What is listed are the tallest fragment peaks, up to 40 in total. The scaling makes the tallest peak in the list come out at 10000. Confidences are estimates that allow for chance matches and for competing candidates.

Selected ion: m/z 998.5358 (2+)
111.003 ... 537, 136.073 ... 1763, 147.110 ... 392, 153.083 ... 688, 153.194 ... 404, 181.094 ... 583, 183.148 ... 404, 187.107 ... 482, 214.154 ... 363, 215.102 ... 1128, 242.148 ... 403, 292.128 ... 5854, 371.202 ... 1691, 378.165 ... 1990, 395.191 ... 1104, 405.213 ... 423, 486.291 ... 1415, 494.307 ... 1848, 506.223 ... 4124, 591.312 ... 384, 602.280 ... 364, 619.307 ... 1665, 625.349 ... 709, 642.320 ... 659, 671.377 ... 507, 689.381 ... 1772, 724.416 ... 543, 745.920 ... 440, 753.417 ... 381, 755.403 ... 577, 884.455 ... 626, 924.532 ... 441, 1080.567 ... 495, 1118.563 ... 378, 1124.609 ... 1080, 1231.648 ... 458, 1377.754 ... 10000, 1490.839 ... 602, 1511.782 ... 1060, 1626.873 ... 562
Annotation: 136.07 imm Y, 187.11 a2, 214.15 int. QI-CO, 215.10 b2, 242.15 int. QI, 292.13 int. YQ, 378.17 b3, 405.21 int. YQI, 494.31 y4, 506.22 b4, 591.31 a5, 602.28 b5-NH3, 619.31 b5, 625.35 y5, 689.38 y13²⁺, 724.42 y6, 745.92 y14²⁺, 924.53 y8, 1124.61 y10, 1377.75 y13, 1490.84 y14
ID: DVYQIPGVAETVVMPHIK (confidence 0.99)
Modifications: none
Error: +3.6 ppm
Bonds covered: 9 of 17
Taxon: Marchantia polymorpha
Stretches of unproven order: D1-V2, P6-V8, A9-E10, T11-V12, P15-K18

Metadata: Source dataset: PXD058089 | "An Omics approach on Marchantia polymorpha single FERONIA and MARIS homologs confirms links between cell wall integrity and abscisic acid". Organism: Marchantia polymorpha. The sample: run type: fraction series; material: thallus with rhizoids; pooled conditions: Tak-1, Tak-2, Mpfer-1, Mpmri-1; extract: strong cation exchange fractionation; fraction: SCX fraction 7. The digestion used trypsin. Fragment spectra were generated by HCD and measured on Q Exactive Plus.